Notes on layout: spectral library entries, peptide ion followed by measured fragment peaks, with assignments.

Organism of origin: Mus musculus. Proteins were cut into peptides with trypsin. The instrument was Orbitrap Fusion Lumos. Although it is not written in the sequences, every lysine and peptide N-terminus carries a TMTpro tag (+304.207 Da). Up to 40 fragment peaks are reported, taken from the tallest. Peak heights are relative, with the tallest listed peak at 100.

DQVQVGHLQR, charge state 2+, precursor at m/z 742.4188
mz: 1064.5933, i: 100.0, annotation: y9
mz: 1322.6921, i: 89.2
mz: 420.2409, i: 48.2, annotation: b1
mz: 1466.8053, i: 43.4
mz: 1068.5736, i: 32.1, annotation: b7
mz: 175.1185, i: 29.7, annotation: y1
mz: 775.4258, i: 28.6, annotation: b4
mz: 931.5131, i: 21.3, annotation: b6
mz: 874.4947, i: 20.9, annotation: b5
mz: 230.1696, i: 20.7
mz: 548.2989, i: 20.7, annotation: b2
mz: 610.3415, i: 20.3, annotation: y5
mz: 709.4088, i: 20.3, annotation: y6
mz: 837.4680, i: 18.5, annotation: y7
mz: 1305.6675, i: 17.4
mz: 936.5351, i: 16.7, annotation: y8
mz: 305.2137, i: 16.6, annotation: intact tag
mz: 1254.6669, i: 16.3
mz: 655.3608, i: 15.1, annotation: b9++
mz: 1423.8018, i: 13.5
mz: 1047.5723, i: 13.4, annotation: y9-NH3
mz: 647.3662, i: 13.0, annotation: b3
mz: 1251.6565, i: 10.9
mz: 1179.6199, i: 10.8
mz: 1040.5798, i: 10.7, annotation: a7
mz: 110.0710, i: 10.6, annotation: imm(H)
mz: 303.1770, i: 10.3, annotation: y2
mz: 619.3701, i: 8.6, annotation: a3
mz: 451.3188, i: 8.5
mz: 233.1797, i: 8.2
mz: 1181.6578, i: 7.1, annotation: b8
mz: 388.2881, i: 6.5
mz: 416.2603, i: 6.5, annotation: y3
mz: 627.4116, i: 6.2
mz: 1263.6676, i: 6.1
mz: 593.3141, i: 5.9, annotation: y5-NH3
mz: 733.4132, i: 5.9, annotation: parent-H2O++
mz: 286.1498, i: 5.7, annotation: y2-NH3
mz: 1268.6724, i: 5.7
mz: 1351.6824, i: 5.6
Match probability: 99%

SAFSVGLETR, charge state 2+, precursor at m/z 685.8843
mz: 1210.6202, i: 100.0
mz: 276.1662, i: 68.0, annotation: y2
mz: 1209.6199, i: 43.3
mz: 853.4714, i: 37.0, annotation: b6
mz: 175.1186, i: 30.8, annotation: y1
mz: 697.3824, i: 21.2, annotation: b4
mz: 392.2459, i: 16.1, annotation: b1
mz: 1141.5922, i: 14.4
mz: 610.3511, i: 14.2, annotation: b3
mz: 230.1699, i: 13.9
mz: 305.2139, i: 13.3, annotation: intact tag
mz: 1095.5956, i: 12.9, annotation: b8
mz: 463.2813, i: 12.5, annotation: b2
mz: 259.1396, i: 12.5, annotation: y2-NH3
mz: 979.5191, i: 12.1, annotation: y9
mz: 796.4512, i: 11.7, annotation: b5
mz: 966.5546, i: 11.6, annotation: b7
mz: 1192.6022, i: 10.4
mz: 451.3194, i: 10.4
mz: 1307.7281, i: 9.9
mz: 158.0921, i: 9.1, annotation: y1-NH3
mz: 761.4128, i: 9.0, annotation: y7
mz: 575.3134, i: 8.8, annotation: y5
mz: 908.4814, i: 8.4, annotation: y8
mz: 1066.5490, i: 8.1
mz: 679.3722, i: 7.8, annotation: b4-H2O
mz: 1352.7472, i: 6.9
mz: 674.3818, i: 6.3, annotation: y6
mz: 778.4388, i: 5.8, annotation: b5-H2O
mz: 1138.5865, i: 5.3
mz: 404.2826, i: 5.2
mz: 558.2869, i: 4.8, annotation: y5-NH3
mz: 370.1716, i: 4.7
mz: 342.2115, i: 4.5
mz: 323.2241, i: 4.5
mz: 232.1401, i: 4.2
mz: 555.3573, i: 4.2
mz: 364.2509, i: 4.0, annotation: a1
mz: 110.0712, i: 3.9
mz: 1238.6171, i: 3.9
Match probability: 99%

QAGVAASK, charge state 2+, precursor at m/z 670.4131
mz: 433.2727, i: 100.0, annotation: b1
mz: 1179.6797, i: 98.3
mz: 660.3987, i: 73.4, annotation: b4
mz: 680.4253, i: 70.9, annotation: y4
mz: 731.4364, i: 69.4, annotation: b5
mz: 561.3305, i: 59.8, annotation: b3
mz: 538.3515, i: 58.6, annotation: y2
mz: 907.5485, i: 55.8, annotation: y7
mz: 609.3886, i: 54.8, annotation: y3
mz: 802.4731, i: 53.1, annotation: b6
mz: 230.1699, i: 50.2
mz: 504.3093, i: 46.7, annotation: b2
mz: 836.5143, i: 44.5, annotation: y6
mz: 1178.6791, i: 37.4
mz: 451.3192, i: 36.8, annotation: y1
mz: 305.2140, i: 31.7, annotation: intact tag
mz: 632.4043, i: 31.1, annotation: a4
mz: 1110.6541, i: 23.6
mz: 405.2780, i: 22.9, annotation: a1
mz: 643.4451, i: 21.4
mz: 889.5068, i: 21.1, annotation: b7
mz: 233.1799, i: 15.2
mz: 641.4304, i: 13.7
mz: 779.4927, i: 12.7, annotation: y5
mz: 1035.6100, i: 12.4
mz: 625.4353, i: 12.4
mz: 388.2876, i: 10.2
mz: 476.3145, i: 9.2, annotation: a2
mz: 1161.6615, i: 8.3
mz: 1165.6777, i: 8.2
mz: 232.1766, i: 7.3
mz: 1107.6417, i: 5.9
mz: 515.3350, i: 5.6
mz: 248.1933, i: 5.4
mz: 1018.5835, i: 4.9
mz: 678.3904, i: 4.7
mz: 322.2403, i: 4.7
mz: 179.1694, i: 4.6
mz: 652.3846, i: 4.5
mz: 321.2089, i: 4.4
Match probability: 99%

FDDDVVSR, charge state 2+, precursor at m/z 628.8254
mz: 460.2865, i: 100.0, annotation: y4
mz: 1099.5149, i: 72.6
mz: 797.3607, i: 64.8, annotation: b4
mz: 575.3132, i: 63.4, annotation: y5
mz: 1095.5035, i: 55.7
mz: 175.1183, i: 51.4, annotation: y1
mz: 690.3397, i: 48.9, annotation: y6
mz: 896.4296, i: 32.6, annotation: b5
mz: 451.3190, i: 26.4
mz: 682.3356, i: 26.2, annotation: b3
mz: 245.1236, i: 24.4, annotation: y2-NH3
mz: 1082.4966, i: 20.6
mz: 567.3085, i: 20.0, annotation: b2
mz: 305.2135, i: 18.9, annotation: intact tag
mz: 230.1695, i: 18.8
mz: 110.0708, i: 18.3
mz: 1078.4769, i: 16.3
mz: 1027.4749, i: 15.4
mz: 995.4977, i: 12.2, annotation: b6
mz: 1033.6019, i: 9.0
mz: 983.2487, i: 8.9
mz: 619.8765, i: 8.6
mz: 1119.0326, i: 8.4
mz: 1190.7373, i: 8.1
mz: 952.4398, i: 8.1
mz: 505.3326, i: 8.0
mz: 788.3377, i: 8.0, annotation: y7-NH3
mz: 805.3600, i: 7.8, annotation: y7
mz: 1127.5122, i: 7.6
mz: 1064.5199, i: 7.5, annotation: b7-H2O
mz: 492.6847, i: 7.4
mz: 1111.9865, i: 7.4
mz: 442.2782, i: 7.3, annotation: y4-H2O
mz: 194.1418, i: 7.3
mz: 754.7699, i: 7.0
mz: 449.0098, i: 6.9
mz: 278.5589, i: 6.6
mz: 187.6781, i: 6.3
mz: 233.1799, i: 6.3
mz: 158.0919, i: 6.1, annotation: y1-NH3
Match probability: 99%

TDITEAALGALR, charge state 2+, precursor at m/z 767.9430
mz: 175.1187, i: 100.0, annotation: y1
mz: 1438.8016, i: 93.8
mz: 1014.5927, i: 81.2, annotation: y10
mz: 451.3197, i: 81.2
mz: 1373.7373, i: 67.4
mz: 1470.7723, i: 62.6
mz: 521.2886, i: 60.4, annotation: b2
mz: 230.1699, i: 58.5
mz: 305.2142, i: 51.2, annotation: intact tag
mz: 671.4187, i: 47.0, annotation: y7
mz: 1281.6720, i: 46.4
mz: 1278.6635, i: 45.5
mz: 581.3605, i: 42.6
mz: 1129.6240, i: 33.4, annotation: y11
mz: 1487.7771, i: 33.3
mz: 999.5478, i: 32.8
mz: 1006.5350, i: 29.7, annotation: b7
mz: 1360.7332, i: 29.2
mz: 468.2784, i: 27.7
mz: 323.2249, i: 25.7
mz: 280.1651, i: 25.0
mz: 110.0712, i: 24.1
mz: 694.4451, i: 23.5
mz: 1356.7218, i: 22.6
mz: 728.3344, i: 22.6
mz: 1310.6438, i: 22.4
mz: 1277.6604, i: 21.0
mz: 912.5156, i: 20.9
mz: 864.4656, i: 20.8, annotation: b5
mz: 935.5048, i: 20.3, annotation: b6
mz: 1305.7023, i: 19.3
mz: 169.1334, i: 19.3
mz: 901.5095, i: 19.0, annotation: y9
mz: 440.2832, i: 18.5
mz: 418.2983, i: 17.2
mz: 158.0922, i: 15.9, annotation: y1-NH3
mz: 503.7721, i: 15.6
mz: 232.1770, i: 14.8
mz: 120.0806, i: 14.8
mz: 361.1979, i: 14.4
Match probability: 99%